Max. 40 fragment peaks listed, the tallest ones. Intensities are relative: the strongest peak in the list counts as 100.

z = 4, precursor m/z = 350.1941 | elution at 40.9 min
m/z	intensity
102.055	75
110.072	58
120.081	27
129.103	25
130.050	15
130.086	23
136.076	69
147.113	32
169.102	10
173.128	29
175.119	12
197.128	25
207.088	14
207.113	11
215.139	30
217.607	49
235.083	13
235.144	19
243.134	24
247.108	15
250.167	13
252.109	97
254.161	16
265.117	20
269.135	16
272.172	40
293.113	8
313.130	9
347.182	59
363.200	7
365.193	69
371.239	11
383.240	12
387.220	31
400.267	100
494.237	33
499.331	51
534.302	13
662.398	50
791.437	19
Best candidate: HNIEIEYVPRK
Certainty: very strong
Modified residues: none; Molecular formula: C63H100N18O18; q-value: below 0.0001; Neutral mass: 1396.747 Da; Order not fixed by the main ion series: H1-N2, P9-R10
Peak identities:
* 102.06 = imm(E)
* 110.07 = imm(H)
* 129.10 = y1-H2O
* 130.09 = y1-NH3
* 136.08 = imm(Y)
* 147.11 = y1
* 197.13 = int(VP)
* 215.14 = int(IE-CO)
* 235.08 = b2-NH3
* 243.13 = int(IE)
* 252.11 = b2
* 254.16 = int(PR)
* 265.12 = int(EY-CO)
* 293.11 = int(EY)
* 347.18 = b3-H2O
* 365.19 = b3
* 383.24 = y3-NH3
* 387.22 = y6-H2O(2+)
* 400.27 = y3
* 494.24 = b4
* 499.33 = y4
* 662.40 = y5
* 791.44 = y6

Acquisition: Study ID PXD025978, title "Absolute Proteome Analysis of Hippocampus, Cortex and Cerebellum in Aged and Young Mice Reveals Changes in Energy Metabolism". The sample comes from Mus musculus. Conditions of this sample: strain: C57BL/10J; extract: SDS lysate, MED FASP LysC and trypsin digest. Proteolytic enzyme: trypsin. Spectra from Q Exactive HF, fragmentation method HCD.